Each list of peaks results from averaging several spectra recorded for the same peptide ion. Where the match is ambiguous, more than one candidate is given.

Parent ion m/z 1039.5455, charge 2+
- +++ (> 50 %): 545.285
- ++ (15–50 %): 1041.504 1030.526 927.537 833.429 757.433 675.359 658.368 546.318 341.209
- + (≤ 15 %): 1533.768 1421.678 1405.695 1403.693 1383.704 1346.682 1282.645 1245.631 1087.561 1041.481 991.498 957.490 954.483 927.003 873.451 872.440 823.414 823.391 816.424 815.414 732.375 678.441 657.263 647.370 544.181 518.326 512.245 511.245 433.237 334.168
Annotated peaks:
545.29 y5
658.37 y6
757.43 y7
927.54 y9
1087.56 y10
1245.63 y12
1346.68 y13
1403.69 y14
823.41 y16²⁺
954.48 y18²⁺
334.17 b3
433.24 b4
546.32 b5
675.36 b6
732.38 b7
833.43 b8
991.50 b10
1533.77 b15
815.41 b8-H2O
872.44 b9-H2O
518.33 a5
647.37 a6
1030.53 p-H2O²⁺
Candidate sequences:
#1 VAYVLEGTGTC[Carbamidomethyl]GIVLPEATK (prob. 99%)
PTMs: carbamidomethylation on C11
Chemical formula: C92H152N22O30S
Share of listed intensity explained: 72%
Bonds covered: 12 of 19

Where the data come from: Sample source (organism): Zea mays. Fragmented using CID.